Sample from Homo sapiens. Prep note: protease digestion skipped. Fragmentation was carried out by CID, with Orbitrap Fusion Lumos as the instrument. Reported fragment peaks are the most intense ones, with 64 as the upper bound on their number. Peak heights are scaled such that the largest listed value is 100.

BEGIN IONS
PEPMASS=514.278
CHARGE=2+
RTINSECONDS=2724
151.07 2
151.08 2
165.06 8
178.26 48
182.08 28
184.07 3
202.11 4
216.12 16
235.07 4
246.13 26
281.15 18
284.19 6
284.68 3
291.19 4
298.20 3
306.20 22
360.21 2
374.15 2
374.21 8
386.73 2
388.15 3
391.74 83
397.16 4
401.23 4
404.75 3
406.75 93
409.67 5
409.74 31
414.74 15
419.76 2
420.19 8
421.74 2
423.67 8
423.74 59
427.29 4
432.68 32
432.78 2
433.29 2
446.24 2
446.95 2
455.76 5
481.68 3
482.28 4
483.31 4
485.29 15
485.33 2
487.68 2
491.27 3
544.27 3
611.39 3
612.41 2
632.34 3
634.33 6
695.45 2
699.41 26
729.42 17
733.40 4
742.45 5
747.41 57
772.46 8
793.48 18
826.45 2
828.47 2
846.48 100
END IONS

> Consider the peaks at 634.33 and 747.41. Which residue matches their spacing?
Gap 113.08: leucine or isoleucine (L/I), residue mass 113.08.

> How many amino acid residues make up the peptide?
It contains 9 residues.

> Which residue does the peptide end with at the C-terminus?
Tyrosine, written Y.

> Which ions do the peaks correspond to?
182.08 is y1, 235.07 is b2, 281.15 is y2, 374.21 is b7++, 414.74 is b8-H2O++, 420.19 is b4, 423.74 is b8++, 427.29 is int(TLLV), 482.28 is precursor-CH4SO++, 634.33 is b6, 747.41 is b7, 793.48 is y7, 828.47 is b8-H2O, 846.48 is b8

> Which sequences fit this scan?
SM(+15.99)GKTLLVY
Conf.: very high, 99%
Not ruled out: nothing close

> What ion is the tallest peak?
mz=846.48; ion=b8; description=the first 8 residues (SMGKTLLV), charge 1+

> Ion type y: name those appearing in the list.
y1, y2 and y7.

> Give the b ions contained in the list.
b2, b4, b6, b7 and b8.

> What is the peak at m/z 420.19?
Ion: b4. m/z: 420.19. Corresponds to the first 4 residues (SMGK), charge 1+.